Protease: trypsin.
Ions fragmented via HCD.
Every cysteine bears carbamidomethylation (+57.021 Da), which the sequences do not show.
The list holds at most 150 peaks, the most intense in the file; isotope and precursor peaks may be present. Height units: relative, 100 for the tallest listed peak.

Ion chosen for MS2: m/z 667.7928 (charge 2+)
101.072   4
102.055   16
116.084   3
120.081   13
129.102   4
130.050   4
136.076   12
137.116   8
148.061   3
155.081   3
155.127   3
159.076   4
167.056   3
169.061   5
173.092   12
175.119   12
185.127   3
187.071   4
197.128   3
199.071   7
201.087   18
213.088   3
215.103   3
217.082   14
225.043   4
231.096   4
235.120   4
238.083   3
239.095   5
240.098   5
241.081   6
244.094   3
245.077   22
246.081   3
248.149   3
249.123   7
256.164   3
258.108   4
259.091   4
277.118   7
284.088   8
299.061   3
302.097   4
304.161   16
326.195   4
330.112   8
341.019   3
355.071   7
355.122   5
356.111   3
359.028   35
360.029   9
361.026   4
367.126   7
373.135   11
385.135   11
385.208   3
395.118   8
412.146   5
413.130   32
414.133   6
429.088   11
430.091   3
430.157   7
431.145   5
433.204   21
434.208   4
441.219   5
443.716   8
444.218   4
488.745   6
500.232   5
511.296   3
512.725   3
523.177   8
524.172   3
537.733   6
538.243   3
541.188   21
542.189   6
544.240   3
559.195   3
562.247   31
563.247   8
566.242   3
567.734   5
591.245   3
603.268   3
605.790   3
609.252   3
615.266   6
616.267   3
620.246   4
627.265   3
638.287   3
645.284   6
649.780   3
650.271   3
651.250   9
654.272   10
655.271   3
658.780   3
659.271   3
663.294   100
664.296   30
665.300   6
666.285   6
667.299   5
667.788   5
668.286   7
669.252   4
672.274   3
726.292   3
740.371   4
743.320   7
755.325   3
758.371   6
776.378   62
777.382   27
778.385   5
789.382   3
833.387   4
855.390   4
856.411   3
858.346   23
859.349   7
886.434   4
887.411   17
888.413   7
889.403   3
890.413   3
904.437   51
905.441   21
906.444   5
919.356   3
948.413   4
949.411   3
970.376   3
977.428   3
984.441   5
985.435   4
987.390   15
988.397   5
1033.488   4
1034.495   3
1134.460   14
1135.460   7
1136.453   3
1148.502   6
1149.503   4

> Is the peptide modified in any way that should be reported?
Yes. Modification(s): deamidation on N3.

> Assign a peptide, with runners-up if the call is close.
EGN(+0.98)EQLTEEER
Estimated confidence: confident, 99%

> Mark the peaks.
| m/z | ion |
|---|---|
| 101.07 | immonium Q |
| 102.06 | a1 |
| 159.08 | a2 |
| 169.06 | b2-H2O |
| 175.12 | y1 |
| 187.07 | b2 |
| 213.09 | internal TE-H2O |
| 217.08 | internal N(+0.98)E-CO |
| 231.10 | internal TE |
| 240.10 | internal EQ-H2O |
| 241.08 | internal EE-H2O |
| 245.08 | internal N(+0.98)E |
| 246.08 | internal N(+0.98)E iso1 |
| 258.11 | internal EQ |
| 259.09 | internal EE |
| 284.09 | b3-H2O |
| 302.10 | b3 |
| 304.16 | y2 |
| 355.12 | internal N(+0.98)EQ-H2O |
| 373.14 | internal N(+0.98)EQ |
| 413.13 | b4-H2O |
| 414.13 | b4-H2O iso1 |
| 430.16 | internal GN(+0.98)EQ |
| 431.15 | b4 |
| 433.20 | y3 |
| 434.21 | y3 iso1 |
| 443.72 | y7-H2O++ |
| 444.22 | y7-H2O++ iso1 |
| 541.19 | b5-H2O |
| 542.19 | b5-H2O iso1 |
| 544.24 | y4-H2O |
| 559.20 | b5 |
| 562.25 | y4 |
| 563.25 | y4 iso1 |
| 566.24 | y9-NH3++ |
| 603.27 | y10++ |
| 645.28 | y5-H2O |
| 654.27 | b6-H2O |
| 655.27 | b6-H2O iso1 |
| 658.78 | precursor-H2O++ |
| 659.27 | precursor-NH3++ |
| 663.29 | y5 |
| 664.30 | y5 iso1 |
| 665.30 | y5 iso2 |
| 667.79 | precursor++ |
| 668.29 | precursor++ iso1 |
| 755.33 | b7-H2O |
| 758.37 | y6-H2O |
| 776.38 | y6 |
| 777.38 | y6 iso1 |
| 778.39 | y6 iso2 |
| 886.43 | y7-H2O |
| 887.41 | y7-NH3 |
| 888.41 | y7-NH3 iso1 |
| 904.44 | y7 |
| 905.44 | y7 iso1 |
| 906.44 | y7 iso2 |
| 1033.49 | y8 |
| 1034.50 | y8 iso1 |
| 1148.50 | y9 |
| 1149.50 | y9 iso1 |

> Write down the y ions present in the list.
y1, y2, y3, y4, y5, y6, y7, y8, y9 and y10.

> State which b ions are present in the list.
b2, b3, b4 and b5.

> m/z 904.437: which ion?
Peak m/z 904.437 -> y7: the last 7 residues (QLTEEER), charge 1+.

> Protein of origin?
ATPase family gene 2 protein homolog A (AFG2A, Q8NB90), residues 298 to 308.